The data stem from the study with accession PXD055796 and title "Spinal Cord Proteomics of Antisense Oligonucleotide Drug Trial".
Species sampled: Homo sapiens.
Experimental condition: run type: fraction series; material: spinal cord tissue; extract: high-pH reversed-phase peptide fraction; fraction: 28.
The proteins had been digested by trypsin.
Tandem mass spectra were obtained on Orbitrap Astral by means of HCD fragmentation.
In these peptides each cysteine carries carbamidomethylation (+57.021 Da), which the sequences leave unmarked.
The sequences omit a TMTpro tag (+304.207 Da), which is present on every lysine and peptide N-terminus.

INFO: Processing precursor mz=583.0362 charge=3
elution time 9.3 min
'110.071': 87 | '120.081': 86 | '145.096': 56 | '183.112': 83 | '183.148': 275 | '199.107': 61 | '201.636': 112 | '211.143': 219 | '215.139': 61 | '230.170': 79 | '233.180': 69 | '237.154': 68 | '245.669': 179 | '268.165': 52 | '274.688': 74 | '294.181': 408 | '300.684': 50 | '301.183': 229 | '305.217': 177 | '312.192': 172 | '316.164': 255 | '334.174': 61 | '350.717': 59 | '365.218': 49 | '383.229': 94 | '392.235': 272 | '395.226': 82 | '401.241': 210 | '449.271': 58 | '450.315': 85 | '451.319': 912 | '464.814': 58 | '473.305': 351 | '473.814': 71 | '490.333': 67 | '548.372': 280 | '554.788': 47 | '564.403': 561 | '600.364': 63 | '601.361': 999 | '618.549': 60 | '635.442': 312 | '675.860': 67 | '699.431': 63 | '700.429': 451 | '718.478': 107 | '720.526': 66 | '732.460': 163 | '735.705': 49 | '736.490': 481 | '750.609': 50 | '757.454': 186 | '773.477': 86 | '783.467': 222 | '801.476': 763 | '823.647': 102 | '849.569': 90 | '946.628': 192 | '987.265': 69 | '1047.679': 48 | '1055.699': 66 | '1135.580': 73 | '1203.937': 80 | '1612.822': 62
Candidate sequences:
  PAQVTPLTALK	99%
Modifications: only the fixed ones
Formula: C68[13C]14H141N15[15N]4O21
Theoretical neutral mass: 1746.0901 Da
Matched intensity: 64%
Backbone bonds with an ion: 9 of 10
Measured neutral mass: 1746.087 Da
Order not shown by the fragments: P1-A2
Peak assignments: 183.148 = int(PL-CO), 199.107 = int(TP), 211.143 = int(PL), 215.139 = int(LT), 294.181 = int(TPL-H2O), 305.217 = whole tag, 312.192 = int(TPL), 383.229 = int(PLTA), 451.319 = y1, 464.814 = y6-H2O^2, 473.305 = b2, 473.814 = y6^2, 564.403 = y2, 601.361 = b3, 635.442 = y3, 700.429 = b4, 718.478 = y4-H2O, 736.490 = y4, 783.467 = b5-H2O, 801.476 = b5, 849.569 = y5, 946.628 = y6, 1047.679 = y7